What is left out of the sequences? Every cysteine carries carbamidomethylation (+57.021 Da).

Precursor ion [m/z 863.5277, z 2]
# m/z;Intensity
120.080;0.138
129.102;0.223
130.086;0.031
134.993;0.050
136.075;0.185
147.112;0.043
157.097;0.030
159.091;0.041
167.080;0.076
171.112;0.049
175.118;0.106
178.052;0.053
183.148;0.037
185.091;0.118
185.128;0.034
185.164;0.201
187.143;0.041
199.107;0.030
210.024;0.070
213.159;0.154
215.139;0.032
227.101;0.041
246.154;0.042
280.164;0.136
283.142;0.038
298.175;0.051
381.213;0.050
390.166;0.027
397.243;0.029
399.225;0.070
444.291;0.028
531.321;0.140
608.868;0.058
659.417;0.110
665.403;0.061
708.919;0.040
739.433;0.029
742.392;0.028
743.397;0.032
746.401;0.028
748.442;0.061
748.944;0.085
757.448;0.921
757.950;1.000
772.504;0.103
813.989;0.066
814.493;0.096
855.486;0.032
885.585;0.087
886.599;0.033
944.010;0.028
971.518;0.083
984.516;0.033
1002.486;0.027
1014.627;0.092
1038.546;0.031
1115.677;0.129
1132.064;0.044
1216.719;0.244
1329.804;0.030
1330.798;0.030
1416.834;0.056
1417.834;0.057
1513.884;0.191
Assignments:
int(PS-CO): 157.097
int(PS-H2O): 167.080
int(VA): 171.112
y1: 175.118
int(PS): 185.091
a2: 185.164
int(IT-CO): 187.143
b2: 213.159
int(IT): 215.139
y2: 246.154
int(LPS-H2O): 280.164
int(LPS): 298.175
b4: 397.243
int(PSIT): 399.225
y4: 444.291
y5: 531.321
y11 2+: 608.868
y6: 659.417
y12 2+: 665.403
y13 2+: 708.919
y14-H2O 2+: 748.442
y14-H2O 2+ isotope: 748.944
y14 2+: 757.448
y14 2+ isotope: 757.950
y7: 772.504
y15 2+: 813.989
y15 2+ isotope: 814.493
y8: 885.585
y9: 1014.627
y10: 1115.677
y11: 1216.719
y12: 1329.804
y12 isotope: 1330.798
y13: 1416.834
y13 isotope: 1417.834
y14: 1513.884
Call: VLPSITTEILKSVVAR, probability 99%
Mass error: +0.5 ppm
Intensity explained: 76%
Bonds covered: 14 of 15
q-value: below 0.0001
Precursor neutral mass: 1725.041 Da
Residues whose order the peaks leave open: none

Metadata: Species listed for the study: Homo sapiens and Mus musculus. The peptides come from proteins digested with trypsin. Analysis was carried out on Q Exactive.